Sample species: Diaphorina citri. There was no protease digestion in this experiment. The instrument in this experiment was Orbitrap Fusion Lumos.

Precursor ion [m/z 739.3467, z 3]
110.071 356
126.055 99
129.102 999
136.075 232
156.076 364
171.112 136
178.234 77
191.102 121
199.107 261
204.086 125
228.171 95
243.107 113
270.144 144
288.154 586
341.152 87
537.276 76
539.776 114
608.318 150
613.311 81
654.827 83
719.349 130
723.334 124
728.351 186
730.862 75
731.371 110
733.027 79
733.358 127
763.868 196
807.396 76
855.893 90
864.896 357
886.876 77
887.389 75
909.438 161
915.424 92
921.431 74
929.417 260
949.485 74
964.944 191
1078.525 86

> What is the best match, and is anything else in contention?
{"NQIVRNSHEFTEASDEAPTA": "99%"}

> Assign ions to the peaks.
191.102 -> y2+; 288.154 -> y3+; 243.107 -> b2+; 949.485 -> b8+; 1078.525 -> b9+; 539.776 -> b9++; 613.311 -> b10++; 728.351 -> b12++; 763.868 -> b13++; 864.896 -> b15++; 929.417 -> b16++; 964.944 -> b17++; 270.144 -> y3-H2O+; 654.827 -> b11-H2O++; 719.349 -> b12-H2O++; 855.893 -> b15-H2O++; 171.112 -> int PT-CO; 199.107 -> int PT; 110.071 -> Imm-H

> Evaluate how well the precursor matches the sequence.
The theoretical m/z is 739.3453, which gives an error of +1.9 ppm.

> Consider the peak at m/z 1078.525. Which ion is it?
m/z 1078.525 represents b9+, namely the first 9 residues (NQIVRNSHE), charge 1+.